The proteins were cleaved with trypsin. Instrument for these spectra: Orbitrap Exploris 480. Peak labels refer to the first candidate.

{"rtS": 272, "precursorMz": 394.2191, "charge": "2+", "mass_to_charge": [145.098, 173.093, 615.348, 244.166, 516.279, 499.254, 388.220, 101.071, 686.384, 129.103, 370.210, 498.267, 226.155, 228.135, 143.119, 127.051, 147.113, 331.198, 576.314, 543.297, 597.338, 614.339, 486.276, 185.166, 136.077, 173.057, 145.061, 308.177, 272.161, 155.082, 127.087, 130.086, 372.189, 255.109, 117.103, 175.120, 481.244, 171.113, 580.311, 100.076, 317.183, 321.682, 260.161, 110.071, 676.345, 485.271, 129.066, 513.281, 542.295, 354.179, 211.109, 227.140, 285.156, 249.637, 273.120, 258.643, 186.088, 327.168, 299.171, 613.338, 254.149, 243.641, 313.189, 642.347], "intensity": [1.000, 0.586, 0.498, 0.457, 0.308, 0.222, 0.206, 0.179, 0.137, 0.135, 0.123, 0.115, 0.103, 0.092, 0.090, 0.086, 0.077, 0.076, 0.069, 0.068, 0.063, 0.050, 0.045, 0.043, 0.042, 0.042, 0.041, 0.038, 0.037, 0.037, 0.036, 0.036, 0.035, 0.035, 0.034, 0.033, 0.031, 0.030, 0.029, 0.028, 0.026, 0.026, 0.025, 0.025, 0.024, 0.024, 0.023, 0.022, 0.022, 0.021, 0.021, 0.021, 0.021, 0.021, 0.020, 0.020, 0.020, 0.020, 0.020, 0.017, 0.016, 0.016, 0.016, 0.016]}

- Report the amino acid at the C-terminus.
  It is lysine (K).

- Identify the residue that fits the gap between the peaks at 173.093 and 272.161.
  The interval measures 99.068 and matches valine (V), residue mass 99.068.

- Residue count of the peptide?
  It contains 8 residues.

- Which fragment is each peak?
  {"imm. Q": 101.071, "GS-H2O internal": 127.051, "y1-H2O+": 129.103, "y1-NH3+": 130.086, "AV-CO internal": 143.119, "GS internal": 145.061, "a2+": 145.098, "y1+": 147.113, "b2-H2O+": 155.082, "AV internal": 171.113, "b2+": 173.093, "QG internal": 186.088, "y2-H2O+": 226.155, "y2-NH3+": 227.140, "VQ internal": 228.135, "y2+": 244.166, "y5-H2O++": 249.637, "b3-H2O+": 254.149, "QGS-H2O internal": 255.109, "y5++": 258.643, "b3+": 272.161, "QGS internal": 273.120, "VQG internal": 285.156, "y6-H2O++": 299.171, "y6++": 308.177, "y3-H2O+": 313.189, "y3+": 331.198, "y4-H2O+": 370.210, "VQGS internal": 372.189, "y4+": 388.220, "y5-H2O+": 498.267, "y5-NH3+": 499.254, "y5+": 516.279, "y6-H2O+": 597.338, "y6+": 615.348, "y7+": 686.384}

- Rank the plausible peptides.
  TAVQGSPK
Confidence: 0.99
Alternative assignments: none found

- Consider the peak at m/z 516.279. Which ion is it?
  The annotation at m/z 516.279 is y5+, which stands for the last 5 residues (QGSPK), charge 1+.

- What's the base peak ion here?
  mz=145.098; ion=a2+; description=the first 2 residues (TA), charge 1+, minus CO